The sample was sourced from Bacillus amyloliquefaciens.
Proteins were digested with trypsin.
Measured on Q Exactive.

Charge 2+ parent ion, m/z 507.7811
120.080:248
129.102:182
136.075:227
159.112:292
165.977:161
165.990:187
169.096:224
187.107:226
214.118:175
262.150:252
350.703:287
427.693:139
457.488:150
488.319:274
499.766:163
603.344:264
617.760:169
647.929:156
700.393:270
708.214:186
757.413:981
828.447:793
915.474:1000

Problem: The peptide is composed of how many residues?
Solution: Residues: 10.

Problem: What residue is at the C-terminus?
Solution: Arginine, i.e. R.

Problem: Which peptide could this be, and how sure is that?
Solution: VSAGPDLISR (0.99)

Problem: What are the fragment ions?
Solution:
- 159.112: a2
- 169.096: b2-H2O
- 187.107: b2
- 262.150: y2
- 350.703: y6(2+)
- 488.319: y4
- 603.344: y5
- 700.393: y6
- 757.413: y7
- 828.447: y8
- 915.474: y9

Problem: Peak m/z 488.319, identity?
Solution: Identity of m/z 488.319: y4 - the last 4 residues (LISR), charge 1+.

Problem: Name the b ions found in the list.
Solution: b2.

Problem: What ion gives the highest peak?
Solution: Ion y9 is the peak at m/z 915.474: the last 9 residues (SAGPDLISR), charge 1+.